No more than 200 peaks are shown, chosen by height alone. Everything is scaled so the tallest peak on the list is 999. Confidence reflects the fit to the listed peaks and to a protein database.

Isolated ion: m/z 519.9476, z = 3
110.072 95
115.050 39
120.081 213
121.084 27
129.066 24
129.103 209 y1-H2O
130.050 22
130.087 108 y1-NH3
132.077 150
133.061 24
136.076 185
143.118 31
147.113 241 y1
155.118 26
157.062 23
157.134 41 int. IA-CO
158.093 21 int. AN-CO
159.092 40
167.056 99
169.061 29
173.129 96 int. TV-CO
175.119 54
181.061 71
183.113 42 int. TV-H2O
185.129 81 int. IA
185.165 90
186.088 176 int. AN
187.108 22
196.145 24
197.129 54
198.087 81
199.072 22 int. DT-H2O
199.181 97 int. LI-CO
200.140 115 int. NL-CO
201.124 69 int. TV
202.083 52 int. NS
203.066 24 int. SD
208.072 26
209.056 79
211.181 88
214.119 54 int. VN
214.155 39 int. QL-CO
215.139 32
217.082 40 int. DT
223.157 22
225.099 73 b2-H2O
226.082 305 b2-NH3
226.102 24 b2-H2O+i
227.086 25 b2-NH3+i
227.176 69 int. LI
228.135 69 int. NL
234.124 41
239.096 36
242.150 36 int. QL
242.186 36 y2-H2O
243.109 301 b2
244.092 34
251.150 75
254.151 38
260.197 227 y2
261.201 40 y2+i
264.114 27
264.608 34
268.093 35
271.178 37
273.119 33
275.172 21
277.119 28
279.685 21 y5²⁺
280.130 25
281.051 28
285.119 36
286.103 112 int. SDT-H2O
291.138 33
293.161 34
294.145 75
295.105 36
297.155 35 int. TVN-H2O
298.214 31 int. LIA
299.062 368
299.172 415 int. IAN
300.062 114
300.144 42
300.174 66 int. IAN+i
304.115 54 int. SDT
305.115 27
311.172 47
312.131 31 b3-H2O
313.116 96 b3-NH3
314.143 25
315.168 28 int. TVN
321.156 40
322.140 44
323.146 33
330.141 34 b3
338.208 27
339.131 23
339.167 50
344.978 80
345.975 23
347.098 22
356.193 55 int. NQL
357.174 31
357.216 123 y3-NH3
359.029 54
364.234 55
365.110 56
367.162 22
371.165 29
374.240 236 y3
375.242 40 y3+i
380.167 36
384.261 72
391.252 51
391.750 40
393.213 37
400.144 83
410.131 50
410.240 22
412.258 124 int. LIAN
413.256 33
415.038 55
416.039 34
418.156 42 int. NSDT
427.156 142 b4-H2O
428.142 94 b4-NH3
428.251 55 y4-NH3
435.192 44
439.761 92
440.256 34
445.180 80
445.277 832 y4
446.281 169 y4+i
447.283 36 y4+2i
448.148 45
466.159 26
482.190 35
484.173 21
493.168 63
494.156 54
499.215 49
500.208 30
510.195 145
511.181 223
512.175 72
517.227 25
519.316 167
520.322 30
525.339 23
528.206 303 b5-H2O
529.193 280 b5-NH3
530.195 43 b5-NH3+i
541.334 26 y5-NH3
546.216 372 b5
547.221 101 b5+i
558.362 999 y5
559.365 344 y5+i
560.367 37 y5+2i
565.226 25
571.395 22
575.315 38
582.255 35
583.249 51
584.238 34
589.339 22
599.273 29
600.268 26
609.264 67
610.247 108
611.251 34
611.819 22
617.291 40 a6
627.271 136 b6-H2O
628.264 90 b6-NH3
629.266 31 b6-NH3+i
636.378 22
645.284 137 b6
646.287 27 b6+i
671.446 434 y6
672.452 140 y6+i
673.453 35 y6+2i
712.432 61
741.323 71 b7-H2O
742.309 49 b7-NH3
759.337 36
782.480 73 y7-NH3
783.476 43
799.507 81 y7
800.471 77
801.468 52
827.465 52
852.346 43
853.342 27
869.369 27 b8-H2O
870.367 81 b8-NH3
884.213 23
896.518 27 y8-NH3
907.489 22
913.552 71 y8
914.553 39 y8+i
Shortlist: {"QNSDTVNQLIANLK": "99%"}
Mods: none
Elemental formula: C65H112N20O24
Matched intensity: 61%
Bond coverage: 11 of 13
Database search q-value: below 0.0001
Measured neutral mass: 1556.821 Da
Stretches of unproven order: Q1-N2, D4-T5

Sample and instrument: Proteins were digested with trypsin. The spectra were recorded with HCD fragmentation.